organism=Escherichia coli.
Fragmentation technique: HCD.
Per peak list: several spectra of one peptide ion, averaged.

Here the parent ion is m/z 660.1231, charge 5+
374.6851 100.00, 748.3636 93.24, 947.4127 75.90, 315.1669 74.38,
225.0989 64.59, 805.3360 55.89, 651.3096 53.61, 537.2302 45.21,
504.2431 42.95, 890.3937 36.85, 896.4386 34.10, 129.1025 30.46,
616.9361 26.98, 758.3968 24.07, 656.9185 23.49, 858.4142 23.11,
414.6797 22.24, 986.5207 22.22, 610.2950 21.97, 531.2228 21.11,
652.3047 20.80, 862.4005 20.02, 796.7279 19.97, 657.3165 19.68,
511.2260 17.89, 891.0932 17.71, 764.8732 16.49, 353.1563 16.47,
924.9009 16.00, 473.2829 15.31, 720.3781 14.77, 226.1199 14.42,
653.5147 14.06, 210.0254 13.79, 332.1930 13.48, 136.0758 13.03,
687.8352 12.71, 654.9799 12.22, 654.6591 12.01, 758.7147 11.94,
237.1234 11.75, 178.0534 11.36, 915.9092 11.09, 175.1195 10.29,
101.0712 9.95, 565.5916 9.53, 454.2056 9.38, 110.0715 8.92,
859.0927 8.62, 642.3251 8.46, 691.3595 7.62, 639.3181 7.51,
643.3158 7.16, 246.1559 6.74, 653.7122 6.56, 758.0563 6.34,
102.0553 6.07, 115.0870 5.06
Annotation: 175.1195 is y1 | 246.1559 is y2 | 473.2829 is y5 | 687.8352 is y14 2+ | 986.5207 is y19 2+ | 758.0563 is y22 3+ | 896.4386 is y26 3+ | 225.0989 is b2 | 353.1563 is b3 | 454.2056 is b4 | 511.2260 is b5 | 610.2950 is b6 | 101.0712 is Imm-Q | 102.0553 is Imm-E | 110.0715 is Imm-H
Possible identities: {"SHQTGVN(+0.98)GENNSVRLSIQGGHLGHDNNGGIAR": 0.55, "SHQTGVNGEN(+0.98)NSVRLSIQGGHLGHDNNGGIAR": 0.15, "SHQTGVNGENN(+0.98)SVRLSIQGGHLGHDNNGGIAR": 0.15}
The doubt is over which residue is modified.
Protein: Antigen 43 (flu, P39180); Location: 732-763; Protein's organism: Escherichia coli